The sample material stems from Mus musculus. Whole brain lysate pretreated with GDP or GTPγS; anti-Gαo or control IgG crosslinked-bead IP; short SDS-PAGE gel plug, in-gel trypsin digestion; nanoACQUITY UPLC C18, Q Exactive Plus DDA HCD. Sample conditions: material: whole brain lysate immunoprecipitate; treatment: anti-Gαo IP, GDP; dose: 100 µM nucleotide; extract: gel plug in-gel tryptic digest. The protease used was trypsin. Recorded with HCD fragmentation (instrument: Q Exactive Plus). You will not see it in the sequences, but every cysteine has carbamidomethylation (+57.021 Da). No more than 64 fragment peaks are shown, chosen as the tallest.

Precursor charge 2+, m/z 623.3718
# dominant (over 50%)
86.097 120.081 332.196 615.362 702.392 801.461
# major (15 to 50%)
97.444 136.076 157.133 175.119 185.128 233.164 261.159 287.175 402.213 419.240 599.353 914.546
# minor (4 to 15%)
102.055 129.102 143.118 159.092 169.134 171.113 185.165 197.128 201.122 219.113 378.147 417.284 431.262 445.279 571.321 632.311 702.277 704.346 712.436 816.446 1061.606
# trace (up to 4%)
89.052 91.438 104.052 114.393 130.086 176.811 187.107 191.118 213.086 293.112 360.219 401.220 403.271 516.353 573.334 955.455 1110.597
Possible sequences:
  LAFLVSPVPFR | firm
Modifications: none | Elemental formula: C62H96N14O13 | Intensity explained: 78% | Bond coverage: 7 of 10 | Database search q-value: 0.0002
Fragment assignments: y6 702.392, immonium F 120.081, y7 801.461, immonium L/I 86.097, b3 332.196, y5 615.362, b2 185.128, y8 914.546, int FL-CO 233.164, int FL 261.159, y1 175.119, y3 419.240, y3-NH3 402.213, a2 157.133, y9 1061.606, a4 417.284, b4 445.279, int AFLV 431.262, int PV-CO 169.134, int AF 219.113, int PV 197.128, int AF-CO 191.118, int VS 187.107